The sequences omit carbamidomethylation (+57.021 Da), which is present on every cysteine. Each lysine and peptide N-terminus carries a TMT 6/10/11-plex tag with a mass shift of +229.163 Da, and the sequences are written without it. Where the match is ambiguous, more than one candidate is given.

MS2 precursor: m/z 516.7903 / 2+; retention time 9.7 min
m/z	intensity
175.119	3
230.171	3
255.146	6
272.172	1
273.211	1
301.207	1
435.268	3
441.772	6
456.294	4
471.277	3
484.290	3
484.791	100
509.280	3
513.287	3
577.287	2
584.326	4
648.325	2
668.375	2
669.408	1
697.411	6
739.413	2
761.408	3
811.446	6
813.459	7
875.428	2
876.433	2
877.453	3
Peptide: AM[+15.9949]EALPR - 0.90
Molecular formula: C41[13C]4H78N11[15N]O13S
Calculated mass: 1031.5637 Da
Bond coverage: 5 of 6
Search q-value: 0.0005
Protein match: CSC1/OSCA1-like cytosolic domain-containing protein (CHLRE_12g533900v5, A0A2K3D4Z7)
Residues whose order the peaks leave open: M2-E3
Fragment annotation:
- y1, 175.119
- whole tag, 230.171
- y2-NH3, 255.146
- y2, 272.172
- a1, 273.211
- b1, 301.207
- y4, 456.294
- parent-CH4SO++, 484.791
- b3-CH4SO, 513.287
- b3, 577.287
- b4-CH4SO, 584.326
- b4, 648.325
- y6-CH4SO, 668.375
- b5-CH4SO, 697.411
- b5, 761.408

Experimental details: This one is from Chlamydomonas reinhardtii. Sample conditions: material: extracellular vesicles from culture medium. Proteins were cut into peptides with trypsin. MS2 spectra: HCD, acquired on Orbitrap Fusion.